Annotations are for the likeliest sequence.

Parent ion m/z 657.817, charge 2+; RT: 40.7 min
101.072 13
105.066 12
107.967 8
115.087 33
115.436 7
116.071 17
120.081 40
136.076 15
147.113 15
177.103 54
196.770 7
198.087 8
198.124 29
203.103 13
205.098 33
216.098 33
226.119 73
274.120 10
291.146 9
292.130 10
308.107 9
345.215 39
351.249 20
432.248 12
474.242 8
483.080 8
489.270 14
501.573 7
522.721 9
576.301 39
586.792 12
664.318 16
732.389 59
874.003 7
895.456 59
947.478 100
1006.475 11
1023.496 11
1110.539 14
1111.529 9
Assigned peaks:
147.113 y1 +K
345.215 y3 +PT
432.248 y4 +S
489.270 y5 +G
576.301 y6 +S
732.389 y8 +GV
895.456 y9 +Y
1110.539 y11 +SQ
205.098 b2 +GF
292.130 b3 +S
274.120 b3-H2O
177.103 a2
198.087 int SQ-H2O
216.098 int SQ
101.072 imm Q
120.081 imm F
136.076 imm Y
First choice: GFSQYGVSGSPTK [probable]
Modifications: none | Molecular formula: C58H87N15O20 | Calculated mass: 1313.6252 Da | Share of listed intensity explained: 52% | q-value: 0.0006 | Order taken from the database: G1-F2, G6-V7, P11-T12

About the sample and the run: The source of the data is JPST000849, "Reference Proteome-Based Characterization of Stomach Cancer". The sample was obtained from Homo sapiens. The sample: strain: MKN-74; material: cells; health: stomach cancer; fraction: fraction 7. For digestion, trypsin was used. Which instrument and fragmentation? Q Exactive and HCD.